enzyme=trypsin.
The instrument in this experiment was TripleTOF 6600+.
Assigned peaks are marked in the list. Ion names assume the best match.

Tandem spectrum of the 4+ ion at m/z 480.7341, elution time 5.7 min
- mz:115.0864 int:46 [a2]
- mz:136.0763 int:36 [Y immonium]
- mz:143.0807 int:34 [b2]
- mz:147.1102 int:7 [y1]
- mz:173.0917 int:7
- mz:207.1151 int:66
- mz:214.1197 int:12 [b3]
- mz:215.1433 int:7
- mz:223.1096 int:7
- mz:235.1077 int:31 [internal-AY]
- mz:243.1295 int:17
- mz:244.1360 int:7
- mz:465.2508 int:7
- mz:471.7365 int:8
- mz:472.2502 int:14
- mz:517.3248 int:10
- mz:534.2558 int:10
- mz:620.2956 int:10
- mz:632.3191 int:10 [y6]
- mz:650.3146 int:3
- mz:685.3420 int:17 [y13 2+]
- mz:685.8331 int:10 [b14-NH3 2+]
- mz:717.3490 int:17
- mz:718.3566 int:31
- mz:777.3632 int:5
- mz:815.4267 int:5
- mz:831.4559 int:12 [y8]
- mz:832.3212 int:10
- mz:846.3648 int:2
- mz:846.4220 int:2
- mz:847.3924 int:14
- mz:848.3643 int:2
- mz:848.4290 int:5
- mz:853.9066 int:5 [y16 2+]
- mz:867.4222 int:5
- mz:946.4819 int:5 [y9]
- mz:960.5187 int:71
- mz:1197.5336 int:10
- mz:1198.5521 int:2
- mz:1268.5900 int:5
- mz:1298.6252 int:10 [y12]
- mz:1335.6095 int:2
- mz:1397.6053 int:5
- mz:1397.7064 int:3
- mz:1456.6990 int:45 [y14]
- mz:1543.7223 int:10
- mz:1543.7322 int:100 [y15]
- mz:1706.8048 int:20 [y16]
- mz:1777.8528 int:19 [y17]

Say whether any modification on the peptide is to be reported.
No reportable modification.

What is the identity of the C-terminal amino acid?
K (lysine).

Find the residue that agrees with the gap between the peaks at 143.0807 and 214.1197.
Measured gap 71.0390 versus residue mass 71.0371: a match to alanine (A).

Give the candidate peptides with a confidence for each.
AAAYSSASQHDKAVADAEK (99%)